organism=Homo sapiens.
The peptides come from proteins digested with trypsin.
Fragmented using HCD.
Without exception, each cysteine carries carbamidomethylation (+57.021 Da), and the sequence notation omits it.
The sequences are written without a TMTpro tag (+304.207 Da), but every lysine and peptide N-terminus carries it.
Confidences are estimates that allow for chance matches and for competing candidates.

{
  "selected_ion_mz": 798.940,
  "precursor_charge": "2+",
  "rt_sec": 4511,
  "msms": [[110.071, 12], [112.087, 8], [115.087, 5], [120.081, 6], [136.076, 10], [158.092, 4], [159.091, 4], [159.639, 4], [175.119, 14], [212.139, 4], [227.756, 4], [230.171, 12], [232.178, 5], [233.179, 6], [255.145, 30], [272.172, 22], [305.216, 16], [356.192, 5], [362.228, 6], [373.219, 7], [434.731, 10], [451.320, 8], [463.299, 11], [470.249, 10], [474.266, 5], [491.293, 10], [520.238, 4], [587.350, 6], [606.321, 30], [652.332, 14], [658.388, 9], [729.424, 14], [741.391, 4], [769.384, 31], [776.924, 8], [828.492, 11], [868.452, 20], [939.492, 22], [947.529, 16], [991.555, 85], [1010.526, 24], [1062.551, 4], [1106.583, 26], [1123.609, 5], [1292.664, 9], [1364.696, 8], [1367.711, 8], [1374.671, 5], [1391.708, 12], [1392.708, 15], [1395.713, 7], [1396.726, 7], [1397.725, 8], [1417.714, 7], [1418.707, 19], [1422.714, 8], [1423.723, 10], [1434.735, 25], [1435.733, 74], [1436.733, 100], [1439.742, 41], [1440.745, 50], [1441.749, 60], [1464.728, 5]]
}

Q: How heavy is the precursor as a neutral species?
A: From (m/z − 1.00728) × 2 we get 1595.865 Da.

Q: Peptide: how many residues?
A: Peptide length = 11 residues.

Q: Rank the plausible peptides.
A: WDYVAALTTPR
How sure: very high
Competing matches: -

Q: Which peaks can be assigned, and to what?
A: 991.555 (y9), 769.384 (b3), 255.145 (y2-NH3), 606.321 (b2), 1106.583 (y10), 1010.526 (b6), 272.172 (y2), 939.492 (b5), 868.452 (b4), 305.216 (tag ion), 729.424 (y7), 175.119 (y1), 828.492 (y8), 463.299 (a1), 491.293 (b1), 136.076 (immonium Y), 658.388 (y6), 112.087 (immonium R-NH3), 373.219 (y3), 587.350 (y5), 356.192 (y3-NH3), 474.266 (y4), 1123.609 (b7), 159.091 (immonium W), 158.092 (y1-NH3), 741.391 (a3)

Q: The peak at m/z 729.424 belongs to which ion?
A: The peak at m/z 729.424 belongs to y7, i.e. the last 7 residues (AALTTPR), charge 1+.

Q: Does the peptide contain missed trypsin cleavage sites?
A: Count: 0.